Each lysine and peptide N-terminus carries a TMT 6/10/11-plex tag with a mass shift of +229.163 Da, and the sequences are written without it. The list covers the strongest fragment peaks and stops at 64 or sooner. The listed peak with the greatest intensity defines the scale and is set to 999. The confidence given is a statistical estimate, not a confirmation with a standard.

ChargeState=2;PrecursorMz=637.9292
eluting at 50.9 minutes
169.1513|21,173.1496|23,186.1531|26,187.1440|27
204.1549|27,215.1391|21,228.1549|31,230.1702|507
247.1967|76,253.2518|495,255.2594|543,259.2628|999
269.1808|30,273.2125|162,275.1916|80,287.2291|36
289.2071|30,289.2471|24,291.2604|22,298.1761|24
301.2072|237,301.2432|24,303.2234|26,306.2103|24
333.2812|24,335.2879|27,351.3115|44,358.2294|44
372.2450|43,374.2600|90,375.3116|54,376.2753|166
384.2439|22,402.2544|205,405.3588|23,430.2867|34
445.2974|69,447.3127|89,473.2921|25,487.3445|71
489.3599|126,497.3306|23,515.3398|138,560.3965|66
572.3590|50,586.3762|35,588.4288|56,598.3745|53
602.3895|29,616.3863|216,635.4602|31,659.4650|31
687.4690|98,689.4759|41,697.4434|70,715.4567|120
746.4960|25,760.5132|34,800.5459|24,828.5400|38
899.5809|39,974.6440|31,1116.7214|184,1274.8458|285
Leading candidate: ATLTVLAK, probability 0.65 / ATLVTLAK, probability 0.05 / something else, probability 0.30
Interpreted peaks for the first candidate: 230.1702: tag ion, 1274.8458: parent, 301.2072: b1, 616.3863: b4, 402.2544: b2, 376.2753: y1, 273.2125: a1, 515.3398: b3, 715.4567: b5, 374.2600: a2, 447.3127: y2, 487.3445: a3, 697.4434: b5-H2O, 560.3965: y3, 598.3745: b4-H2O, 372.2450: y5-NH3++, 899.5809: b7, 828.5400: b6, 430.2867: y2-NH3, 760.5132: y5, 659.4650: y4, 974.6440: y7, 800.5459: a6, 497.3306: b3-H2O, 384.2439: b2-H2O

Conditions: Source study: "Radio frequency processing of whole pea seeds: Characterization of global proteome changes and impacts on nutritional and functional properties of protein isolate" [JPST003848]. The sample under study is from Lathyrus oleraceus subsp. oleraceus. Recorded for this sample: material: seed protein isolate. The sample was digested using trypsin. Instrument used: Q Exactive.